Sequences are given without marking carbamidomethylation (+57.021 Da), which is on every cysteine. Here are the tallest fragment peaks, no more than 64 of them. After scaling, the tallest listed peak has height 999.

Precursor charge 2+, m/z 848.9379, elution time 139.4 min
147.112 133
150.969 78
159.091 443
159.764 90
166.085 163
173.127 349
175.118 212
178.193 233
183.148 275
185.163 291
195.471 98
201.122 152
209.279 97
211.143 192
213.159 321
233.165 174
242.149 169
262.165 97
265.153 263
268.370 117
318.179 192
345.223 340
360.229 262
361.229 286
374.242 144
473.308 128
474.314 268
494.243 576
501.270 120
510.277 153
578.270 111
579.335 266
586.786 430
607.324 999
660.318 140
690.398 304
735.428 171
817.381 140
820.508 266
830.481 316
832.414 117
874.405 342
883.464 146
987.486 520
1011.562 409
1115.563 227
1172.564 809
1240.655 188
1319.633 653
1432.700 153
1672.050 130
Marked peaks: 166.085 = y_1 +F | 265.153 = y_2 +V | 817.381 = b_7 | 874.405 = b_8 +G | 987.486 = b_9 +L | 494.243 = b_9^2 | 1172.564 = b_11 +QG | 586.786 = b_11^2 | 1319.633 = b_12 +F | 660.318 = b_12^2 | 360.229 = y_3-18 | 578.270 = b_11-17^2 | 318.179 = GFL internal
Best match: KLADQCTGLQGFLVF - near certain
Chemical formula: C77H121N19O22S | Theoretical neutral mass: 1695.8654 Da | Precursor mass error: -2.5 ppm | Explained intensity: 35% | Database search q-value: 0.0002 | Cleavage: one end was not made by the enzyme

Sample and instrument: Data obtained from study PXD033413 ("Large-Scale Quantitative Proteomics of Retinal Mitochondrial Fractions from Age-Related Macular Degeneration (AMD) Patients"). Sample organism: Homo sapiens. The proteins had been digested by trypsin. Mass spectrometer used: Orbitrap Fusion Lumos.